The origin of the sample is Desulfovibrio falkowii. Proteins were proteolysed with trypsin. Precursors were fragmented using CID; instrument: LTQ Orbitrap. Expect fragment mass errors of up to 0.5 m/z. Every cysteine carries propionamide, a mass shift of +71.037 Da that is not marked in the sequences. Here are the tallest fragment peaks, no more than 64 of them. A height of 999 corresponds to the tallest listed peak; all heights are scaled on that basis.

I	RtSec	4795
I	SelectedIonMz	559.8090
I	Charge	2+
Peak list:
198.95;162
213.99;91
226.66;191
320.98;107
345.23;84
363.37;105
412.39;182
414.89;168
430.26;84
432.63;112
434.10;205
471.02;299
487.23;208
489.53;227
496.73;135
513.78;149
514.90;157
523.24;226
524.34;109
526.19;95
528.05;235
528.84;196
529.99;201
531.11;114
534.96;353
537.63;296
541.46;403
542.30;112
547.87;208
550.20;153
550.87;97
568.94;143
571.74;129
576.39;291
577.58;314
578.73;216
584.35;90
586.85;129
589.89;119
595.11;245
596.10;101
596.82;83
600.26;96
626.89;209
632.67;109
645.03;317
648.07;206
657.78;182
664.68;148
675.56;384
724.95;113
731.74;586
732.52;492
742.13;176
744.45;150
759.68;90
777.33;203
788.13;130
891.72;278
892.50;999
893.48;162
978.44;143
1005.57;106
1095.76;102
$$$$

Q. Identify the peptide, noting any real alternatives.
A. ILDELTLCK
Conf.: 99%

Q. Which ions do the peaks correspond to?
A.
- a2, 198.95
- y2, 320.98
- y3, 434.10
- b4, 471.02
- y4, 534.96
- precursor-H2O++, 550.87
- b5, 584.35
- y5, 648.07
- y6, 777.33
- y7, 892.50
- y7 13C, 893.48
- y8, 1005.57